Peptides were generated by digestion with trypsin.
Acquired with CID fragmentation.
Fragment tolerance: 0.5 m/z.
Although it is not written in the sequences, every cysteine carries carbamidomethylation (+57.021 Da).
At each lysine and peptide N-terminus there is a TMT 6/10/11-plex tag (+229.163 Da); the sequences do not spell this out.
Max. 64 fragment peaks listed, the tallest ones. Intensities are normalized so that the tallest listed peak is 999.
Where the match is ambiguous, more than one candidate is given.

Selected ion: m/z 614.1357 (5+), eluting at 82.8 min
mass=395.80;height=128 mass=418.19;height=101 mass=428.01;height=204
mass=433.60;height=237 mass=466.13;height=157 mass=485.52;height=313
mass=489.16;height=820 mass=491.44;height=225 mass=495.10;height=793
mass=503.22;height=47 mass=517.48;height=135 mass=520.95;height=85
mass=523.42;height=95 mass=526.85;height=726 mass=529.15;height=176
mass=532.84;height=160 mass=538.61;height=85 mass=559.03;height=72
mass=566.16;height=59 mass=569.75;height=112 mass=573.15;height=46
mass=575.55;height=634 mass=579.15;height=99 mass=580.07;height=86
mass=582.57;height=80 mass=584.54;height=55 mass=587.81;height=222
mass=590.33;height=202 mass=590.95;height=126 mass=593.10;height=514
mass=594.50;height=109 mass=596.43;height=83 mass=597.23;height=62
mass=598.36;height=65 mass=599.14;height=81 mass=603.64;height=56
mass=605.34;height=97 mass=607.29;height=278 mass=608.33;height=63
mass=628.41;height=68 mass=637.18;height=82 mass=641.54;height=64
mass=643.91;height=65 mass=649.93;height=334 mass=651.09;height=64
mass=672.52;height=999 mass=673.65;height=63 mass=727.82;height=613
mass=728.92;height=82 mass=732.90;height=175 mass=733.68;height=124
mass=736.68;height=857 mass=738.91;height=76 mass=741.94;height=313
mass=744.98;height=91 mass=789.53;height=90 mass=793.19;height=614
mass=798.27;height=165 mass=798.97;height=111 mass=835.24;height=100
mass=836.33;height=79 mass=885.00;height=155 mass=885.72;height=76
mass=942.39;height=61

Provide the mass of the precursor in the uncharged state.
Taking the proton mass 1.00728 off the m/z and then multiplying by 5 gives 3065.642 Da.

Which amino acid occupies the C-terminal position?
K = lysine.

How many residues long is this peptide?
20 residues.

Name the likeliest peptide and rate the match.
KPFHTDNPSIQGQWHPFTNK - 0.98

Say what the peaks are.
575.55 b11+++
593.10 b6++
643.91 y8++
649.93 b7++
672.52 y9++
736.68 y10++
741.94 b9++
793.19 y11++
885.00 y13++

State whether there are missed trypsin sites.
There are none.

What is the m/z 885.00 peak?
Identity of m/z 885.00: y13++ - the last 13 residues (PSIQGQWHPFTNK), charge 2+.

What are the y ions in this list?
y8, y9, y10, y11 and y13.

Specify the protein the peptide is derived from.
Large ribosomal subunit protein mL43 (Mrpl43, Q5RL20), residues 117 to 136.